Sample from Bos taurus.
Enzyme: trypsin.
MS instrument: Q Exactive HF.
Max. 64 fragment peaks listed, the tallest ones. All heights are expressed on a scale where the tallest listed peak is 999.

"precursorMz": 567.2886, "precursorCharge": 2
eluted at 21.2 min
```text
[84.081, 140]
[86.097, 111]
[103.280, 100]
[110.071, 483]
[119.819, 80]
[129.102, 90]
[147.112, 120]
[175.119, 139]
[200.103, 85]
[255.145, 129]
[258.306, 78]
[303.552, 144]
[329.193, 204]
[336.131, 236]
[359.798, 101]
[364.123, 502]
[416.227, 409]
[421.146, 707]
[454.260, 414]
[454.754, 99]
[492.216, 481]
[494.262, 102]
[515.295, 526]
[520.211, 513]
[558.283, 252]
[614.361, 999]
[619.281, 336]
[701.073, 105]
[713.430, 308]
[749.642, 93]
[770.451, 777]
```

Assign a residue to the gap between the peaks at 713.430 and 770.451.
The separation is 57.021, consistent with glycine (G) at residue mass 57.021.

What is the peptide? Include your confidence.
[Gln->pyro-Glu]-QDHGVVVSGPR, 99%

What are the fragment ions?
mz,ion
110.071,imm(H)
175.119,y1
255.145,y2-NH3
329.193,y3
336.131,a3
364.123,b3
416.227,y4
421.146,b4
454.260,y9^2+
492.216,a5
515.295,y5
520.211,b5
558.283,prec-H2O^2+
614.361,y6
619.281,b6
713.430,y7
770.451,y8

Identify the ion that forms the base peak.
m/z 614.361 is y6: the last 6 residues (VVSGPR), charge 1+.

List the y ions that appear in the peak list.
y1, y3, y4, y5, y6, y7, y8 and y9.